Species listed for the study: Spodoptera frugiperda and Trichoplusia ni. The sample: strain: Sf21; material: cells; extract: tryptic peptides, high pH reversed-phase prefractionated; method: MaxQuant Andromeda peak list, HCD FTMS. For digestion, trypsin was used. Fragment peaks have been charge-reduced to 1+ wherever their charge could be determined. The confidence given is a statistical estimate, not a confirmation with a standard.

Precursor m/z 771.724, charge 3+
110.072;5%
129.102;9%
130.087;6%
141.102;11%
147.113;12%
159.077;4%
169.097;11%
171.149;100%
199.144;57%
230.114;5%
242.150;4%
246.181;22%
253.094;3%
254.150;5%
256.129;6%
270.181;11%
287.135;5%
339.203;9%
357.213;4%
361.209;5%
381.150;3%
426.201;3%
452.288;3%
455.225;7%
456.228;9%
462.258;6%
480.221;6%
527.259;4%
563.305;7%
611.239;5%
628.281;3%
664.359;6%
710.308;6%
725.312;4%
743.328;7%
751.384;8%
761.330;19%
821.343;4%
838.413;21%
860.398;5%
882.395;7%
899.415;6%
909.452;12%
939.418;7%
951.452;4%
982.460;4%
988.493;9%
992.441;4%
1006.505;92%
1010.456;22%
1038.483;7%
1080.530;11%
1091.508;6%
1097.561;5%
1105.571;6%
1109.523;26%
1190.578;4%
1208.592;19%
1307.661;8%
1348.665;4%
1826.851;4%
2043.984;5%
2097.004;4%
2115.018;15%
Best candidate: VVASIQTEHDQVPASSTTTDVK
Match probability: 99%
Not ruled out: none
Mods: none | Bonds covered: 15 of 21 | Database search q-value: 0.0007 | Observed mass: 2312.150 Da | Order taken from the database: I5-H9, S16-T17
Peak assignments: 147.113 y1, 246.181 y2, 361.209 y3, 462.258 y4, 563.305 y5, 751.384 y7, 838.413 y8, 909.452 y9, 1006.505 y10, 1105.571 y11, 1348.665 y13, 2043.984 y19, 2115.018 y20, 199.144 b2, 270.181 b3, 357.213 b4, 1080.530 b10, 1208.592 b11, 1307.661 b12, 129.102 y1-H2O, 130.087 y1-NH3, 988.493 y10-H2O, 1826.851 y17-NH3, 2097.004 y20-H2O, 339.203 b4-H2O, 452.288 b5-H2O, 1190.578 b11-H2O, 171.149 a2, 141.102 internal-PA-CO, 159.077 internal-AS, 169.097 internal-PA, 230.114 internal-QT, 242.150 internal-IQ, 253.094 internal-HD, 256.129 internal-PAS, 381.150 internal-HDQ, 480.221 internal-HDQV, 110.072 immonium H